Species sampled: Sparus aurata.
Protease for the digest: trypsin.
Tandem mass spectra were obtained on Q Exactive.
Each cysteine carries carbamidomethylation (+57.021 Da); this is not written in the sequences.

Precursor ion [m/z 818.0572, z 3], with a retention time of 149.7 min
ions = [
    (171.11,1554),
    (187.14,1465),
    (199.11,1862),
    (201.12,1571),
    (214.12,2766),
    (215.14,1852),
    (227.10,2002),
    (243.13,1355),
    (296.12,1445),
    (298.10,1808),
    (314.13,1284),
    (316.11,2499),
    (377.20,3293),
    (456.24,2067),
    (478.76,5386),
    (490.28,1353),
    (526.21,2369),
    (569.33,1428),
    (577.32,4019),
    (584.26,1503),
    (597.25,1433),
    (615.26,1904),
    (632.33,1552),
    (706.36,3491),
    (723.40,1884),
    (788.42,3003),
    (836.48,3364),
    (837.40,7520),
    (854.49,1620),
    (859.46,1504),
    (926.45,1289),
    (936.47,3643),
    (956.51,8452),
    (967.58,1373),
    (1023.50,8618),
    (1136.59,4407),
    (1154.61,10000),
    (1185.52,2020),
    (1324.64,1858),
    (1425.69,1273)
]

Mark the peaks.
187.14	internal LT-CO
199.11	internal PE-CO
201.12	internal VT
215.14	internal LT
227.10	internal PE
243.13	internal EI
296.12	internal PES-H2O
298.10	b3-H2O
314.13	internal PES
316.11	b3
377.20	y3
490.28	y4
526.21	b5-H2O
577.32	y5
597.25	b6-H2O
615.26	b6
706.36	y6
837.40	y7
936.47	y8
1023.50	y9
1136.59	y10
1185.52	b12
1324.64	y12
1425.69	y13

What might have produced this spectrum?
EGEIDAPESVTGMLSVMESLTEK
Reliability: 99%

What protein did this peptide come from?
C-factor-like (LOC115575887, A0A671YXL5), residues 219 to 241 (not unique: other genes encoding it, 2).